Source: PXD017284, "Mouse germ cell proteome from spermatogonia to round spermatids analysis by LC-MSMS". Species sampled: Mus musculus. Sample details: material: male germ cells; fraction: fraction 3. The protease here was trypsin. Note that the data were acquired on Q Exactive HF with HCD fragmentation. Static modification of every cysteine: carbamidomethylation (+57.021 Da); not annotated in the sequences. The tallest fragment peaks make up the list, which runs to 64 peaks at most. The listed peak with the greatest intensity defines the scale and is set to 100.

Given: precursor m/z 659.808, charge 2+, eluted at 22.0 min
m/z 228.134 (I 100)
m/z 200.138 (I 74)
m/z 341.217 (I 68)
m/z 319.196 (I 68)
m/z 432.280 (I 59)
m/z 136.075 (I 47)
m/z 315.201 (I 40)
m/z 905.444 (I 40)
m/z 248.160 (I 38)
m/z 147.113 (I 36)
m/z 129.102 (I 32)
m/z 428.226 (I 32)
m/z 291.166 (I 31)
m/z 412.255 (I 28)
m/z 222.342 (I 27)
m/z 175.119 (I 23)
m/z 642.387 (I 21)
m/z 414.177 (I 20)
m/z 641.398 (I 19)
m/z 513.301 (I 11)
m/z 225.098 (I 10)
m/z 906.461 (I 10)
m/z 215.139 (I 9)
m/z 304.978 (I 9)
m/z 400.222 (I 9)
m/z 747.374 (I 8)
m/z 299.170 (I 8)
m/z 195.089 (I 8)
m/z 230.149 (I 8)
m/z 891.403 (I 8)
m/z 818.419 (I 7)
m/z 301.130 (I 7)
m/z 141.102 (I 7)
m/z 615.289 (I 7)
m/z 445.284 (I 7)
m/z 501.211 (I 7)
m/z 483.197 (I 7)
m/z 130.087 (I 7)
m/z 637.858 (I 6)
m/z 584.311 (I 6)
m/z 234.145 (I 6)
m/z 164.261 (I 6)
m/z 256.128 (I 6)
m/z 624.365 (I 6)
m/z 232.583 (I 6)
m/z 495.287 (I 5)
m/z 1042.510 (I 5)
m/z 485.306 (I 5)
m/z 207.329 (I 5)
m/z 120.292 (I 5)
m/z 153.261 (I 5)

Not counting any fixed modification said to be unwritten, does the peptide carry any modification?
Yes. Modification list: acetylation on the N-terminus.

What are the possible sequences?
[+42.0106]-AYHSAYGVHGSK
Probability: 99%

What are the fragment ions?
147.11 [y1] | 234.15 [y2] | 291.17 [y3] | 428.23 [y4] | 584.31 [y6] | 747.37 [y7] | 818.42 [y8] | 905.44 [y9] | 1042.51 [y10] | 414.18 [b3] | 501.21 [b4] | 891.40 [b8] | 129.10 [y1-H2O] | 130.09 [y1-NH3] | 483.20 [b4-H2O] | 136.08 [immonium Y]

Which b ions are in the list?
b3, b4 and b8.